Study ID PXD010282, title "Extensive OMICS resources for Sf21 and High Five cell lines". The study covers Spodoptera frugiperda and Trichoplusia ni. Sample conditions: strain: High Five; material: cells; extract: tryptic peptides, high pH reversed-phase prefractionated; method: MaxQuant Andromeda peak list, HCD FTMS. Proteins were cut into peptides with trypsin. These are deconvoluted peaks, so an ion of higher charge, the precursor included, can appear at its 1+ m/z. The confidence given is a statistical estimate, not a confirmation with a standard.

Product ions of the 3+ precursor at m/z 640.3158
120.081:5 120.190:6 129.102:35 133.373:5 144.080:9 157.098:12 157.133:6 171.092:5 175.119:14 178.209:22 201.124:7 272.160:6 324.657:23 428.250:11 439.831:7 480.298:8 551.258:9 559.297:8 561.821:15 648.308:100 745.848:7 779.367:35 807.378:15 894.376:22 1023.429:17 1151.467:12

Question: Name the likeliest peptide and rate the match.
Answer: GVTGLIVQQEDMPFNDR
ID confidence: 0.99
Next best: none

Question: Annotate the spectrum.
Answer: y5 (648.308); a2 (129.102); y5++ (324.657); y7 (894.376); y8 (1023.429); y1 (175.119); b2 (157.098); y9 (1151.467); b5 (428.250); y4 (551.258); int. VT (201.124); int. TGL (272.160); immonium F (120.081)

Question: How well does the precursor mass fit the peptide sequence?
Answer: +0.1 ppm, based on a calculated m/z of 640.3158.

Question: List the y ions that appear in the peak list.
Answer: y1, y4, y5, y7, y8 and y9.